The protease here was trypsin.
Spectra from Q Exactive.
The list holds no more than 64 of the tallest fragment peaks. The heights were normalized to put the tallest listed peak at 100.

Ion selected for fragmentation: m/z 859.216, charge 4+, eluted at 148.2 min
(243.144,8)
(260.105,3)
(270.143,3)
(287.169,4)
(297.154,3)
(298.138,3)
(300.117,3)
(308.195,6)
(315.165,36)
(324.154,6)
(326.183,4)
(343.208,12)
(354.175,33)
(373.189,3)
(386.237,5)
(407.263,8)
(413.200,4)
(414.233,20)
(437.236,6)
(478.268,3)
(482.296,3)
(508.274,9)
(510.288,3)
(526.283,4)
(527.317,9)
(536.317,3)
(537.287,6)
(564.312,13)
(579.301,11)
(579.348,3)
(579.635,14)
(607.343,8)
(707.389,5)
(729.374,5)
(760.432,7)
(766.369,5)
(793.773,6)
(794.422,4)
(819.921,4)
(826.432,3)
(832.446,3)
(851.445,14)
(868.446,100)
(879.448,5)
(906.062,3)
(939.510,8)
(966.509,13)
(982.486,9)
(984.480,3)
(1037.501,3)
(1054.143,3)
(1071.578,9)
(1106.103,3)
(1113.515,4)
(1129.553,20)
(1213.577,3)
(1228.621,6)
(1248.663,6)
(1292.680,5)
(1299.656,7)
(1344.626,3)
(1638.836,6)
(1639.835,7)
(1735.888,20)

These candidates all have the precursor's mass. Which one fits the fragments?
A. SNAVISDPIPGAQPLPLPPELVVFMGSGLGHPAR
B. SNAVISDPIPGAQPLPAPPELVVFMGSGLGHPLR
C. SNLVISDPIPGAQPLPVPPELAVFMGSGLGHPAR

Option: C; peptide: SNLVISDPIPGAQPLPVPPELAVFMGSGLGHPAR.

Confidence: 99%
Assigned peaks: 287.169 is a3+; 297.154 is b3-H2O+; 298.138 is b3-NH3+; 300.117 is int(SDP); 308.195 is int(PIP); 315.165 is b3+; 324.154 is int(PPE); 326.183 is y3-NH3+; 343.208 is y3+; 354.175 is int(PGAQ); 386.237 is a4+; 407.263 is int(PLPV); 413.200 is int(ISDP); 414.233 is b4+; 437.236 is int(PPEL); 508.274 is int(PPELA); 510.288 is b5-NH3+; 527.317 is b5+; 537.287 is y5+; 564.312 is int(PIPGAQ); 579.301 is y17+++; 579.635 is y17+++ isotope; 607.343 is int(PPELAV); 707.389 is y7+; 729.374 is b7+; 794.422 is y8+; 819.921 is y16++; 826.432 is b8+; 832.446 is y25+++; 851.445 is y9+; 868.446 is y17++; 939.510 is b9+; 966.509 is y19++; 982.486 is y10+; 1071.578 is y21++; 1129.553 is y11+; 1228.621 is y12+; 1292.680 is b13+; 1299.656 is y13+; 1638.836 is y16+; 1639.835 is y16+ isotope; 1735.888 is y17+